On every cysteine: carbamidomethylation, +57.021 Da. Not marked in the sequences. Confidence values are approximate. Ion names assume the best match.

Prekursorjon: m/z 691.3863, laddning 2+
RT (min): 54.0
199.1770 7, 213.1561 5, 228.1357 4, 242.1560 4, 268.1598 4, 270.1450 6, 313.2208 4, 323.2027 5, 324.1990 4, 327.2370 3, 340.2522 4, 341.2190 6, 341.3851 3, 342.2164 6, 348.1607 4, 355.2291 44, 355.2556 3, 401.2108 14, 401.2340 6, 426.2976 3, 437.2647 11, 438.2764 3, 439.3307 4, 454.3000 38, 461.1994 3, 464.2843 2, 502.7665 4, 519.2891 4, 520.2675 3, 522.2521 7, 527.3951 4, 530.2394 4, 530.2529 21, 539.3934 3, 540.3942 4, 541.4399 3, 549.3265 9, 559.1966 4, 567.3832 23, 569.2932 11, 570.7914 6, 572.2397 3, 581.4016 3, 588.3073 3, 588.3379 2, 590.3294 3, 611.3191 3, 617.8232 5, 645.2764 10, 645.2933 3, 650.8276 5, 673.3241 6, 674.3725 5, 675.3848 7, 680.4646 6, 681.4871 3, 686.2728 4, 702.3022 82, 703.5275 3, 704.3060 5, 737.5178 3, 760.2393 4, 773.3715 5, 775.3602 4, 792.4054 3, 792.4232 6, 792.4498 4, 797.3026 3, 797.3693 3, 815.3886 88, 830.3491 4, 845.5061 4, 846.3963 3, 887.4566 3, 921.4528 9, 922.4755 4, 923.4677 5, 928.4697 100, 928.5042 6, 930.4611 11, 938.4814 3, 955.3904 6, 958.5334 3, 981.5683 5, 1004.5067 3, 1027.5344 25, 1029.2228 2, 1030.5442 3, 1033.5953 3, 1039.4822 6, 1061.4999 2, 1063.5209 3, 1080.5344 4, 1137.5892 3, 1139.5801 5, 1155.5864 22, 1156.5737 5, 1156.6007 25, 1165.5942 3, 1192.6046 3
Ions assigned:
a2+ 199.18
int VL 213.16
a3+ 327.24
b3+ 355.23
y3+ 401.21
b4-NH3+ 437.26
b4+ 454.30
y4+ 530.25
b5+ 567.38
y10-H2O++ 569.29
y5+ 645.28
b6+ 680.46
y6+ 702.30
y7-H2O+ 797.37
y7+ 815.39
y8+ 928.47
b9+ 981.57
y9+ 1027.53
y10-H2O+ 1137.59
y10+ 1155.59
Best candidate: LIQVLIGDEPER
Assignment confidence: 0.99
Chemical formula: C61H104N16O20
Monoisotopic mass: 1380.7613 Da
Precursor mass error: -2.3 ppm
Share of listed intensity explained: 59%
Residues whose order the peaks leave open: P10-R12

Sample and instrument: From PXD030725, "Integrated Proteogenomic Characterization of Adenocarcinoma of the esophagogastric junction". Material from Homo sapiens was analysed. enzyme=trypsin. The instrument was autoflex.